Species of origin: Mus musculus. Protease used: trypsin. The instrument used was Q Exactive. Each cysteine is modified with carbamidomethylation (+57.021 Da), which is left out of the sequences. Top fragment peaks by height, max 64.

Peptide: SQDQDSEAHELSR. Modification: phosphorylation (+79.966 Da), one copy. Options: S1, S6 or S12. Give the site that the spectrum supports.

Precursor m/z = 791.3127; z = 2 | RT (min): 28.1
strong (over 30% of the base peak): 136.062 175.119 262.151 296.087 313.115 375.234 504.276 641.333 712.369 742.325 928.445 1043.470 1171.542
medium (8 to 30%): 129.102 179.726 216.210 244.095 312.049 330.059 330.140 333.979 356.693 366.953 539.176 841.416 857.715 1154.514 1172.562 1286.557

S1, not S6, is consistent with y8 at 928.445, y9 at 1043.470 and y10 at 1171.542. What is seen for y5 at 641.333, y8 at 928.445 and y9 at 1043.470 fits S1 and does not fit S12. The modification is located at S1, i.e. S(+79.97)QDQDSEAHELSR.

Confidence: 99%
Ion assignments: 175.12 [y1], 244.10 [QD internal], 262.15 [y2], 313.12 [b3-H3PO4], 356.69 [y6 2+], 375.23 [y3], 504.28 [y4], 641.33 [y5], 712.37 [y6], 742.33 [p-H3PO4 2+], 841.42 [y7], 928.45 [y8], 1043.47 [y9], 1154.51 [y10-NH3], 1171.54 [y10], 1286.56 [y11]